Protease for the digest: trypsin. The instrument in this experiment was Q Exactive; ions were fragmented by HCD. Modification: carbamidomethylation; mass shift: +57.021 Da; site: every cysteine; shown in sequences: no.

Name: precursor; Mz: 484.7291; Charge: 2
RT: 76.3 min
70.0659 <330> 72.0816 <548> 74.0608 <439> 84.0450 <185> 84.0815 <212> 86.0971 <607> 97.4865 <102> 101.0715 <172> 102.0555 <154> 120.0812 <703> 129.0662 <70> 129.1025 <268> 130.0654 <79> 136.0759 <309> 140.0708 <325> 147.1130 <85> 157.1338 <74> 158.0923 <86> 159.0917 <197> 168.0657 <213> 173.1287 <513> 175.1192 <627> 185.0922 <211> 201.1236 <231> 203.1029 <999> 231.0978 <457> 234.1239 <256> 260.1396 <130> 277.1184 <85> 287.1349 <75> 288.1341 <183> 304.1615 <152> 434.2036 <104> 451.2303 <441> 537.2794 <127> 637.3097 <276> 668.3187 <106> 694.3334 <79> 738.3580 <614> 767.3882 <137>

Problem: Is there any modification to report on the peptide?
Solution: No, there is none to report.

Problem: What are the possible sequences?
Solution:
* TETWFER	0.99

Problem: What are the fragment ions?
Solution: a1+ 74.0608, imm E-H2O 84.0450, imm E 102.0555, imm F 120.0812, y1-NH3+ 158.0923, imm W 159.0917, y1+ 175.1192, a2+ 203.1029, b2+ 231.0978, int TW-CO 260.1396, int FE 277.1184, y2-NH3+ 287.1349, int TW 288.1341, y2+ 304.1615, y6++ 434.2036, y3+ 451.2303, y4+ 637.3097, y5+ 738.3580

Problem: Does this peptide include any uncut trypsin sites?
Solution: Missed cleavages: none.

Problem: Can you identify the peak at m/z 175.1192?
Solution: What appears at m/z 175.1192 is y1+, namely the last residue (R), charge 1+.

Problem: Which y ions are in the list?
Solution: y1, y2, y3, y4, y5 and y6.